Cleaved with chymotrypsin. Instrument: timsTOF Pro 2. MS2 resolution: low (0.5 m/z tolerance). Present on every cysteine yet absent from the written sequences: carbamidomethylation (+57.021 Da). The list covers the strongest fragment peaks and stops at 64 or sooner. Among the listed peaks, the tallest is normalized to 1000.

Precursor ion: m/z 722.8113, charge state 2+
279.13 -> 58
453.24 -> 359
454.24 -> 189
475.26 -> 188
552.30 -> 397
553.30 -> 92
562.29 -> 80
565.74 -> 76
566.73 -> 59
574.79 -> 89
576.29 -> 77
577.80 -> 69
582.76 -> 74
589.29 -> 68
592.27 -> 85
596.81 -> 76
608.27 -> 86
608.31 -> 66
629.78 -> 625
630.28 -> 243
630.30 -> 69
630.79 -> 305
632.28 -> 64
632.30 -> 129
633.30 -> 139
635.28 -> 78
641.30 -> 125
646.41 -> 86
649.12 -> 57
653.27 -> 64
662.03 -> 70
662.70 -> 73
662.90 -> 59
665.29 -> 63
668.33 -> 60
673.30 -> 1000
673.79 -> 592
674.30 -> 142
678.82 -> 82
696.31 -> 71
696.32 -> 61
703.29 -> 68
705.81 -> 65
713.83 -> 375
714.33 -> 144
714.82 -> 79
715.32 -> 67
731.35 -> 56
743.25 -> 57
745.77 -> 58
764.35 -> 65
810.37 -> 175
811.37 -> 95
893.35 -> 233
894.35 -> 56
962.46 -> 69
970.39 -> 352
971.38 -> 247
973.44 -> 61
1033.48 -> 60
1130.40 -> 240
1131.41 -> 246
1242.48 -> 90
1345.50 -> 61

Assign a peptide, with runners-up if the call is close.
* VSKCCEEVRDY, probability 99%

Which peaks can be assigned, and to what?
279.13 -> y2-H2O, 453.24 -> y3, 475.26 -> b4, 552.30 -> y4, 553.30 -> y4 13C, 574.79 -> b9(2+), 629.78 -> y9(2+), 632.30 -> b10(2+), 635.28 -> b5, 673.30 -> y10(2+), 713.83 -> prec-H2O(2+), 764.35 -> b6, 810.37 -> y6, 811.37 -> y6 13C, 893.35 -> b7, 894.35 -> b7 13C, 970.39 -> y7, 971.38 -> y7 13C, 1130.40 -> y8, 1131.41 -> b9-NH3, 1345.50 -> y10